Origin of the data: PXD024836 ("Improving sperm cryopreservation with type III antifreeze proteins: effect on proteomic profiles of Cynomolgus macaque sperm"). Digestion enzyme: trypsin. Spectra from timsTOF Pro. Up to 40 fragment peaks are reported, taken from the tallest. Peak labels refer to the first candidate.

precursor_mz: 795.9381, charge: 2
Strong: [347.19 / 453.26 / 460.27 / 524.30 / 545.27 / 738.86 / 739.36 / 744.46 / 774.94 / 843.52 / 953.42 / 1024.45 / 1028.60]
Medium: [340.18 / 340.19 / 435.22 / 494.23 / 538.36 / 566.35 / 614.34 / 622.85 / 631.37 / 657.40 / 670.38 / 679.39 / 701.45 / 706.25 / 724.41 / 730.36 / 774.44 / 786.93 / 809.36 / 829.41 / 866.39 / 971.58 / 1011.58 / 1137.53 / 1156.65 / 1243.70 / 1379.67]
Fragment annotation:
y6 744.46
y9 1028.60
y3 347.19
y4 460.27
y7 843.52
b5-H2O 545.27
b11++ 622.85
y5 631.37
b4 435.22
y11 1243.70
y5-NH3 614.34
y9-NH3 1011.58
y8 971.58
p-H2O++ 786.93
y12-NH3++ 670.38
y10 1156.65
b8-H2O 829.41
Peptide matches:
* SFLSQGQVLK[+43.0058]LEAK | strong
PTMs: carbamylation on K10 | Formula: C71H119N19O22 | Calculated monoisotopic mass: 1589.8777 Da | Precursor mass error: -10.1 ppm | Explained intensity: 38% | Stretches of unproven order: S1-L3, E12-K14